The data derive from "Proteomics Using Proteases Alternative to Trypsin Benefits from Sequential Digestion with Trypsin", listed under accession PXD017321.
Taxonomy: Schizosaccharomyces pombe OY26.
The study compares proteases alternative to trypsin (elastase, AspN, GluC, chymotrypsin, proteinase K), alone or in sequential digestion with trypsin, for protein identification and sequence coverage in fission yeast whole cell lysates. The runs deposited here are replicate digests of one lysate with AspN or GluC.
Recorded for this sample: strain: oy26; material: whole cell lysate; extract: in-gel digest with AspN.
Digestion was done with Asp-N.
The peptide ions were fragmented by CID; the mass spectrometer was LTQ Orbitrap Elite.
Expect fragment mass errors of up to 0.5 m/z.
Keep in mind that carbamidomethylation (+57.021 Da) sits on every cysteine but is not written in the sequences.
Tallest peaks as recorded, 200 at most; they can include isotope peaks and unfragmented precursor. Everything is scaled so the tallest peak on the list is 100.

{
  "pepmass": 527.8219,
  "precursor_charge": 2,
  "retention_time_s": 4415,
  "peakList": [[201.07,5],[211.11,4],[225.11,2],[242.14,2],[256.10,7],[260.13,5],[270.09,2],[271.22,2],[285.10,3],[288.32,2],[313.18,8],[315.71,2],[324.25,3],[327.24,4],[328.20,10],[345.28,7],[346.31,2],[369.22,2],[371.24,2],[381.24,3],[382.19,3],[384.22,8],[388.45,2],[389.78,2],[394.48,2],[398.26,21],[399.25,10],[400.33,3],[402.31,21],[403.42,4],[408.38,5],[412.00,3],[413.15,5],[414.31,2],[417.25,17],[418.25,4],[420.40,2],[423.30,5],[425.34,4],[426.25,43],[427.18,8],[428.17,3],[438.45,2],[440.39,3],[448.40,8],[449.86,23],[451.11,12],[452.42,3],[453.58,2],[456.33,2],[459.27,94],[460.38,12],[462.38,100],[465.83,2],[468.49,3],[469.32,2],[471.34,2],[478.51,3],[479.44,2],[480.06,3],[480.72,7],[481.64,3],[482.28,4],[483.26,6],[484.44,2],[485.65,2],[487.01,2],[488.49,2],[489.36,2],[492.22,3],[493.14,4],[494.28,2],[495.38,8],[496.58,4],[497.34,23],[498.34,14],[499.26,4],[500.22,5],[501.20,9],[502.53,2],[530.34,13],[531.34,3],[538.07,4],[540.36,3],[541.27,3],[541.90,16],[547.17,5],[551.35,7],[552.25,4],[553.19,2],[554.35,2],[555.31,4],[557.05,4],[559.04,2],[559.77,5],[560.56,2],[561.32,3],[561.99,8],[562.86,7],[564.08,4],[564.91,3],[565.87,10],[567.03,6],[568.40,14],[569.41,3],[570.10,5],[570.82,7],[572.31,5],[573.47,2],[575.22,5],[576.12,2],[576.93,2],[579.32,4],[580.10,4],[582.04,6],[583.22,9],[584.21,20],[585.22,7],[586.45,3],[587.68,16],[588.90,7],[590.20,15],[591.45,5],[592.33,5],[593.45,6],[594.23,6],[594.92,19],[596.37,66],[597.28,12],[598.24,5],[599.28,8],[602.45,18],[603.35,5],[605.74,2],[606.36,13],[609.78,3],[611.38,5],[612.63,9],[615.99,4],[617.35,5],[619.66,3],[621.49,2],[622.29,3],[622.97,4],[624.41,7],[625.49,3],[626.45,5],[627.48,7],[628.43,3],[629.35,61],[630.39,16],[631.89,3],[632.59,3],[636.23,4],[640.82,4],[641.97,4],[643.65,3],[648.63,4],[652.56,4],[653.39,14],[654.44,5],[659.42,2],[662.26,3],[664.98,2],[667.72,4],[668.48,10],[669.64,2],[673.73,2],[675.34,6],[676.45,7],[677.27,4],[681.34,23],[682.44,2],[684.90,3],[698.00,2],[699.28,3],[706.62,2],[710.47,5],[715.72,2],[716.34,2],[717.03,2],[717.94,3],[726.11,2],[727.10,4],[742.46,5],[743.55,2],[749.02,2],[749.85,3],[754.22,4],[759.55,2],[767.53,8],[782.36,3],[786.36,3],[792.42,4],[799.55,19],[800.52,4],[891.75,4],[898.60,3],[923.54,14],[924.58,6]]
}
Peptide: GVVGIVAGGGRI 99%
Mods: none
Chemical formula: C46H83N15O13
Theoretical neutral mass: 1053.6295 Da
Error: -0.2 ppm
Cleavages seen: 10 of 11
From protein: Large ribosomal subunit protein uL2C (rpl803, P0CT72)
Protein's organism: Schizosaccharomyces pombe
Peak annotations:
ion	m/z
b4	313.18
y3-NH3	328.20
y3	345.28
a5	398.26
y4	402.31
y4 M+1	403.42
b5	426.25
b5 M+1	427.18
y10²⁺	449.86
y5	459.27
y5 M+1	460.38
b11²⁺	462.38
a6	497.34
y6	530.34
y6 M+1	531.34
a7	568.40
b7	596.37
b7 M+1	597.28
y7	629.35
y7 M+1	630.39
b8	653.39
b8 M+1	654.44
b9	710.47
y8	742.46
y8 M+1	743.55
b10	767.53
y9	799.55
y9 M+1	800.52
b11	923.54
b11 M+1	924.58